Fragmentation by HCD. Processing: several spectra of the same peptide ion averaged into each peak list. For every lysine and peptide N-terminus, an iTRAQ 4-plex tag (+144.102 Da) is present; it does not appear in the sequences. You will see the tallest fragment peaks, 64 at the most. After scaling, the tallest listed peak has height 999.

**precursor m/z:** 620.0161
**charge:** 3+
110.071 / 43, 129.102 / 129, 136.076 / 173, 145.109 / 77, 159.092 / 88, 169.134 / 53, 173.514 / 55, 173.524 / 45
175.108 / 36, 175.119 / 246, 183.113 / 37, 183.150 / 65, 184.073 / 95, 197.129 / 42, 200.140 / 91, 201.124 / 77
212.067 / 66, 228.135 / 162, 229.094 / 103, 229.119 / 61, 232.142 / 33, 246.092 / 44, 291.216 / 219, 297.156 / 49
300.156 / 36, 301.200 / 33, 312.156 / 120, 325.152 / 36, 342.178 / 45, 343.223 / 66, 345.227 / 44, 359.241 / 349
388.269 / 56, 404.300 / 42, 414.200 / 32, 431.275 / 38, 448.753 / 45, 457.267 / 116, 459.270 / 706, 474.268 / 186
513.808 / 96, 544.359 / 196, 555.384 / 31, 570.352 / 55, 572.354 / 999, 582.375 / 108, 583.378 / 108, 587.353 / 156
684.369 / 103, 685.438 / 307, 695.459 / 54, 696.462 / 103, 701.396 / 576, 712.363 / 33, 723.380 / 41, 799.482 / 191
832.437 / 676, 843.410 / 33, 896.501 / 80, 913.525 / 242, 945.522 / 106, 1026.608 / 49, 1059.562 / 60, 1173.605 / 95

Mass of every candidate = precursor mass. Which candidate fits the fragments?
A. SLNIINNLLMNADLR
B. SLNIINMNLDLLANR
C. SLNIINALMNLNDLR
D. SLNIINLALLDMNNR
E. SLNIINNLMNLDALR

E
Looking at matched b and y ions, we get 14 for A, 10 for B, 9 for C, 10 for D and 17 for E.

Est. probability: 0.99
Fragment annotation:
* 145.11 = tag ion
* 175.12 = y1+
* 200.14 = LN-CO internal
* 201.12 = LD-CO internal
* 228.14 = LN internal
* 229.09 = NN internal
* 229.12 = LD internal
* 232.14 = b1+
* 246.09 = MN internal
* 300.16 = LDA internal
* 342.18 = INN internal
* 345.23 = b2+
* 359.24 = y3+
* 414.20 = NLDA internal
* 431.28 = a3+
* 459.27 = b3+
* 474.27 = y4+
* 544.36 = a4+
* 572.35 = b4+
* 587.35 = y5+
* 684.37 = y6-NH3+
* 685.44 = b5+
* 701.40 = y6+
* 799.48 = b6+
* 832.44 = y7+
* 896.50 = b7-NH3+
* 913.53 = b7+
* 945.52 = y8+
* 1026.61 = b8+
* 1059.56 = y9+
* 1173.61 = y10+